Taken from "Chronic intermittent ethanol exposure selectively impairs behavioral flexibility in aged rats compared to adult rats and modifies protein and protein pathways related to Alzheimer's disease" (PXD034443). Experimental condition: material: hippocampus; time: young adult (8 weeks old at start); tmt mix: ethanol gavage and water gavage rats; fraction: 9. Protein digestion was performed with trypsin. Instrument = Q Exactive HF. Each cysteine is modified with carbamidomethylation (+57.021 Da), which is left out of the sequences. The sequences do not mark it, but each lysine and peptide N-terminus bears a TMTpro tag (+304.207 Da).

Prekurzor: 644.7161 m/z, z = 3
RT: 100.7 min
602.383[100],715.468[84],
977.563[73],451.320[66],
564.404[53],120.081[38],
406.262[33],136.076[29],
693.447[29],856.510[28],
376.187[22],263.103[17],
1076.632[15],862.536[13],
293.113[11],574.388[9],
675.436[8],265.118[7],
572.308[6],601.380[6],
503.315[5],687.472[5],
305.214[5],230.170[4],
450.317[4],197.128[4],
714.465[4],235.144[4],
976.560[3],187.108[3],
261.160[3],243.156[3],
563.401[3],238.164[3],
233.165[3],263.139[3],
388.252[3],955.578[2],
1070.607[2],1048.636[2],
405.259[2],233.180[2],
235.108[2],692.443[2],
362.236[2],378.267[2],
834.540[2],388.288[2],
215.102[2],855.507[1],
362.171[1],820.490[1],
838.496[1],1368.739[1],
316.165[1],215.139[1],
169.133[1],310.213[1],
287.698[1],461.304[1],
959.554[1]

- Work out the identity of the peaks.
    120.081 imm F
  136.076 imm Y
  169.133 PV-CO internal
  187.108 DV-CO internal
  197.128 PV internal
  215.102 DV internal
  233.165 LF-CO internal
  235.108 FD-CO internal
  235.144 VY-CO internal
  261.160 LF internal
  263.103 FD internal
  263.139 VY internal
  265.118 YE-CO internal
  293.113 YE internal
  305.214 cleaved tag
  310.213 PVL internal
  362.171 FDV internal
  376.187 LFD internal
  378.267 a1
  406.262 b1
  451.320 y1
  503.315 b2
  564.404 y2
  572.308 PVLFD internal
  574.388 a3
  602.383 b3
  675.436 y3-H2O
  687.472 a4
  693.447 y3
  715.468 b4
  834.540 a5
  838.496 y4-H2O
  856.510 y4
  862.536 b5
  955.578 y5
  959.554 b6-H2O
  977.563 b6
  1048.636 a7
  1070.607 y6
  1076.632 b7
  1368.739 b9

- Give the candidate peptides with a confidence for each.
  TPVLFDVYEIK (0.99)

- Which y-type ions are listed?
  y1, y2, y3, y4, y5 and y6.

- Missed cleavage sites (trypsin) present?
  No missed sites.